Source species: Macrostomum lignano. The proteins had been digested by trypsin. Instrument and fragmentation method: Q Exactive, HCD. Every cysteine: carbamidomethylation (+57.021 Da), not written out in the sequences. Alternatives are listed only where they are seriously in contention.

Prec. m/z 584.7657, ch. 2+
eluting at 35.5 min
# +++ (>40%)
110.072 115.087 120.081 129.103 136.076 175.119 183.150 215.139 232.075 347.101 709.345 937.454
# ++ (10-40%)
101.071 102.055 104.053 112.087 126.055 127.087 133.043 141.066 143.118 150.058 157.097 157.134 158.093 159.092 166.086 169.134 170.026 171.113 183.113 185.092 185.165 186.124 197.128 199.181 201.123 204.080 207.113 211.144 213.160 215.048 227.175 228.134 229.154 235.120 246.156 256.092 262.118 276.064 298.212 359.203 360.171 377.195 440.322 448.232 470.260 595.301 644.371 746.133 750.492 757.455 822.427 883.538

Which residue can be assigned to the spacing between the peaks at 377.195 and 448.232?
Observed difference: 71.037. Matching residue: alanine (A). Residue mass: 71.037.

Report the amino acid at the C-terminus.
Arginine (R).

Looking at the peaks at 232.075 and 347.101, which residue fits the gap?
The separation is 115.026, consistent with aspartate (D) at residue mass 115.027.

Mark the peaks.
104.053 is immonium M, 112.087 is immonium R-NH3, 120.081 is immonium F, 133.043 is immonium C(cam), 158.093 is y1-NH3, 175.119 is y1, 204.080 is a2, 232.075 is b2, 246.156 is y2, 347.101 is b3, 360.171 is y3-NH3, 377.195 is y3, 448.232 is y4, 595.301 is y5, 709.345 is y6, 822.427 is y7, 937.454 is y8

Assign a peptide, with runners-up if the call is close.
ACDLNFAMAR
Match confidence: firm